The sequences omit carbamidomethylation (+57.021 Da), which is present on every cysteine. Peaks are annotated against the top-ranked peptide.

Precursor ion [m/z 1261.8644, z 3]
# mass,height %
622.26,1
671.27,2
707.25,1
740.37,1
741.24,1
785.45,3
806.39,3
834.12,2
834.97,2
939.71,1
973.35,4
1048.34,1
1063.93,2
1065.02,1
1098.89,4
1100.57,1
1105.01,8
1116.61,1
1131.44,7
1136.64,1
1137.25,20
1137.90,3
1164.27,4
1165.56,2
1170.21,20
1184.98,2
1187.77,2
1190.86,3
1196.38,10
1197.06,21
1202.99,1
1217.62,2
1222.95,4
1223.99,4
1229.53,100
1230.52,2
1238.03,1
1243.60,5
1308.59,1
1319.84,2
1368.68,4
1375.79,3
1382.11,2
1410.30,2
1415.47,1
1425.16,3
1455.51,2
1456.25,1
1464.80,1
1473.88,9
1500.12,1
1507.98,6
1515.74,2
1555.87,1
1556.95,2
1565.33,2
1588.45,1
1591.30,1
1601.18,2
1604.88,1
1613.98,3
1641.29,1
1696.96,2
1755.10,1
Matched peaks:
* 806.39 = y(8)
* 973.35 = y(9)
* 1063.93 = y(19)++
* 1222.95 = y(22)++
* 1368.68 = y(24)++
* 1473.88 = y(26)++
* 1613.98 = y(28)++
* 1170.21 = y(31)+++
* 1319.84 = y(24)-H3PO4++
* 1507.98 = y(27)-H3PO4++
* 1105.01 = y(30)-H3PO4+++
* 1137.25 = y(31)-H3PO4+++
* 1229.53 = p-H3PO4+++
Plausible peptides:
* IYPLALS[+79.9663]PIYEDDSSQEDVLS[+79.9663]SEVS[+79.9663]PGHHGSSK | 20%
* IYPLALS[+79.9663]PIYEDDSS[+79.9663]QEDVLSSEVS[+79.9663]PGHHGSSK | 15%
* IYPLALS[+79.9663]PIYEDDSSQEDVLSS[+79.9663]EVS[+79.9663]PGHHGSSK | 15%
* IYPLALS[+79.9663]PIYEDDS[+79.9663]SQEDVLSSEVS[+79.9663]PGHHGSSK | 5%
Too few site-determining ions to place the modification firmly.
Precursor neutral mass: 3782.571 Da

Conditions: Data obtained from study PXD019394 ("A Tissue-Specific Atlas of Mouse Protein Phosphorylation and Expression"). Sample organism: Mus musculus. Conditions of this sample: run type: fraction series; material: testis; extract: phosphopeptides, SCX-IMAC enrichment; fraction: 5. The sample was digested using trypsin. The mass spectrometer used was LTQ Orbitrap, with CID as the fragmentation method. Low-resolution MS/MS; allow 0.5 m/z on fragment masses.